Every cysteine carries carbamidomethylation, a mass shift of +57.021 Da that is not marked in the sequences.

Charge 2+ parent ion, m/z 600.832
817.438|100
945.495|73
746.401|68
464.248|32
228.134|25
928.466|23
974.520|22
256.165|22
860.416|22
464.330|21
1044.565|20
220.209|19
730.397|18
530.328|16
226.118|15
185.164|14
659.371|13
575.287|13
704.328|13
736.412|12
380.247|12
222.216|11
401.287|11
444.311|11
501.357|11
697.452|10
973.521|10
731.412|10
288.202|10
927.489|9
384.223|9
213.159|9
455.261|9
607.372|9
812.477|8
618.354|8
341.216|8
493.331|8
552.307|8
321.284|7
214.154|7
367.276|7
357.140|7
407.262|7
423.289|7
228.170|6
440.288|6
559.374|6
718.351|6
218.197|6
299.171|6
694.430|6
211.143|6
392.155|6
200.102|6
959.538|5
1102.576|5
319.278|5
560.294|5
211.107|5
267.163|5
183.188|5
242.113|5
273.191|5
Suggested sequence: (carb)-LVQASEELLR
Est. probability: 99%
Other contenders: none
PTMs: carbamylation on the N-terminus; Molecular formula: C51H89N15O18; Theoretical neutral mass: 1199.6510 Da; Bonds covered: 8 of 9; Taxon: Homo sapiens; Precursor neutral mass: 1199.649 Da
Annotation: 288.20 [y2], 401.29 [y3], 530.33 [y4], 659.37 [y5], 746.40 [y6], 817.44 [y7], 945.50 [y8], 1044.57 [y9], 256.17 [b2], 384.22 [b3], 455.26 [b4], 927.49 [y8-18], 928.47 [y8-17], 464.25 [y8-18(2+)], 228.17 [a2], 200.10 [internal QA], 228.13 [internal VQ], 299.17 [internal VQA]

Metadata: This one is from Homo sapiens. Sample details: strain: BT-474; material: cultured breast cancer cells; extract: full proteome, hydrophilic strong anion exchange fractionation; fraction: 9. Enzyme used for proteolysis: trypsin. MS2 fragmentation method: HCD.